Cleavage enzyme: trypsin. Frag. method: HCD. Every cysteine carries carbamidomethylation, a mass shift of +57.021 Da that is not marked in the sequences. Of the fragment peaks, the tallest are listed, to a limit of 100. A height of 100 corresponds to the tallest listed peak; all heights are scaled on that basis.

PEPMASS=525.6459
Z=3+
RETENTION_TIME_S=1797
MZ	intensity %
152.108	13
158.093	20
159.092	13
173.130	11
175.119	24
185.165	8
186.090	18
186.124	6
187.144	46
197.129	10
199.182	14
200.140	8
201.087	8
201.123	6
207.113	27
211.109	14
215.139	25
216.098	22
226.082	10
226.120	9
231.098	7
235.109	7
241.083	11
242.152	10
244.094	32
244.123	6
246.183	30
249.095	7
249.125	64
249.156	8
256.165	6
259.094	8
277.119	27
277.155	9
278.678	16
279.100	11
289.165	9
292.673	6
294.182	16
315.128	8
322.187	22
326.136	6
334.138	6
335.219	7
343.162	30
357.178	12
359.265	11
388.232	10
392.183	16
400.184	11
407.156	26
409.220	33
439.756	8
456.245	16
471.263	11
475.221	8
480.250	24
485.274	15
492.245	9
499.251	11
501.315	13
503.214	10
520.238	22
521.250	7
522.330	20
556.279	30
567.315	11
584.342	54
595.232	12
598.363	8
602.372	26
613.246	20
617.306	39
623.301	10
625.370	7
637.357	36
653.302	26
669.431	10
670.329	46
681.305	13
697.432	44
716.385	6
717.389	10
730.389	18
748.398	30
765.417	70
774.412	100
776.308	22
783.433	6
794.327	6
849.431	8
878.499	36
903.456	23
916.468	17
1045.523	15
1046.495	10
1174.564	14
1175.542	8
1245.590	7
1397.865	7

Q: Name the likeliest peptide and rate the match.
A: IKNEVIIQDYIVK - 99%

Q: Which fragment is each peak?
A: 765.42 = y6+; 584.34 = b5+; 697.43 = b6+; 878.50 = y7+; 637.36 = y5+; 343.16 = int(NEV); 246.18 = y2+; 748.40 = y6-NH3+; 407.16 = int(QDY); 520.24 = int(IQDY); 522.33 = y4+; 392.18 = int(DYI); 456.25 = int(NEVI); 485.27 = b4+; 357.18 = int(IQD); 567.32 = b5-NH3+; 359.27 = y3+; 669.43 = a6+; 439.76 = y7++; 292.67 = b5++
Probably co-isolated: LTNAEEWIHGEFK/3 at m/z 525.26, with 215.14 = b2+; 294.18 = y2+; 480.25 = y4+; 617.31 = y5+; 730.39 = y6+; 916.47 = y7+; 1174.56 = y9+; 1245.59 = y10+